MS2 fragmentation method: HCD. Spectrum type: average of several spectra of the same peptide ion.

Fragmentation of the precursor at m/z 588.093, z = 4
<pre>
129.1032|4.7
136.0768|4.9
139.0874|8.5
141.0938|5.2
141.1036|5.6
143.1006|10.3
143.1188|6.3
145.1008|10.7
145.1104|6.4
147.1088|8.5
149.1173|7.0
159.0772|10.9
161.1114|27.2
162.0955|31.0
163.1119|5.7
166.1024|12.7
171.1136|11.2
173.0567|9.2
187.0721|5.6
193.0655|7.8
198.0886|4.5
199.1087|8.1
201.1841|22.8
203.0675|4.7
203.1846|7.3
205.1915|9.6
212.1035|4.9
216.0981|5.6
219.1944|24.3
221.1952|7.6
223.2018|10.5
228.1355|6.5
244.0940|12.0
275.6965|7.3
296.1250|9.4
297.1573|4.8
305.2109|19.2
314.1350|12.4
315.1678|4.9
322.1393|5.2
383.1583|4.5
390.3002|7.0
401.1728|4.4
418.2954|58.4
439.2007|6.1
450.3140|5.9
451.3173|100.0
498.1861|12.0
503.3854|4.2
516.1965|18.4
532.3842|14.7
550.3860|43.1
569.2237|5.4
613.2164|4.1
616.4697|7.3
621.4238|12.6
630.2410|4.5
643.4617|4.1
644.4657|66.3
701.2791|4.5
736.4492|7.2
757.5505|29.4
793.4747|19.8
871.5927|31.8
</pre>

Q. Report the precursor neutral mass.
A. Multiplying (m/z − 1.00728) by 4 gives a neutral mass of 2348.343 Da.

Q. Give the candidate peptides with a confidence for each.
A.
#1 [+304.2054]-ILLINPTDSDAVGN[+0.9840]AVK[+304.2054] (prob. 99%)

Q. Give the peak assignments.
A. 143.1188 (int(AV-CO)); 159.0772 (int(DA-CO)); 171.1136 (int(AV)); 173.0567 (int(GN[+0.9840])); 187.0721 (int(DA)); 199.1087 (int(PT)); 203.0675 (int(DS)); 212.1035 (int(NP)); 228.1355 (int(IN)); 244.0940 (int(GN[+0.9840]A)); 275.6965 (y2++); 296.1250 (int(PTD-H2O)); 305.2109 (tag ion); 314.1350 (int(PTD)); 390.3002 (a1+); 401.1728 (int(PTDS)); 418.2954 (b1+); 451.3173 (y1+); 503.3854 (a2+); 516.1965 (int(PTDSD)); 550.3860 (y2+); 616.4697 (a3+); 621.4238 (y3+); 644.4657 (b3+); 736.4492 (y4+); 757.5505 (b4+); 793.4747 (y5+); 871.5927 (b5+)

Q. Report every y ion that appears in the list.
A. y1, y2, y3, y4 and y5.

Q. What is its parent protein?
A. Ribose import binding protein RbsB (rbsB, P02925), residues 85 to 101.

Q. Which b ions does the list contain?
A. b1, b3, b4 and b5.